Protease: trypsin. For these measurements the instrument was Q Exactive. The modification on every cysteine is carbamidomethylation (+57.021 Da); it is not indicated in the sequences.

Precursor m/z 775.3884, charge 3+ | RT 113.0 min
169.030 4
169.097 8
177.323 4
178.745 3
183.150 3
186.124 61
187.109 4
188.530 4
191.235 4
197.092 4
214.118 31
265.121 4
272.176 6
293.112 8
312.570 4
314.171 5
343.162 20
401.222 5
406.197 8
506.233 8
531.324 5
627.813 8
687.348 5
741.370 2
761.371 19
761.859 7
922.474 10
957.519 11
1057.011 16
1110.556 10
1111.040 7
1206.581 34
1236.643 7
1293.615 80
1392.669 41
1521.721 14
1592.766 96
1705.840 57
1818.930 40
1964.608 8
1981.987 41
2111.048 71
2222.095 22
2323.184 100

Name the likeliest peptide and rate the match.
NVEYLLAEVSGESCELRLDK (0.99)

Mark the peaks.
* 531.324 = y4
* 1206.581 = y10
* 1293.615 = y11
* 1392.669 = y12
* 1521.721 = y13
* 761.371 = y13++
* 1592.766 = y14
* 1705.840 = y15
* 1818.930 = y16
* 1981.987 = y17
* 2111.048 = y18
* 214.118 = b2
* 343.162 = b3
* 506.233 = b4
* 197.092 = b2-NH3
* 186.124 = a2
* 169.097 = int(VS-H2O)
* 187.109 = int(VS)
* 265.121 = int(EY-CO)
* 293.112 = int(EY)
* 314.171 = int(LAE)
* 406.197 = int(EYL)

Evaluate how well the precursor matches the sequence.
Calculation gives m/z 775.3861, hence an error of +2.9 ppm.

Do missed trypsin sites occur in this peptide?
Count: 1. Location: after R17.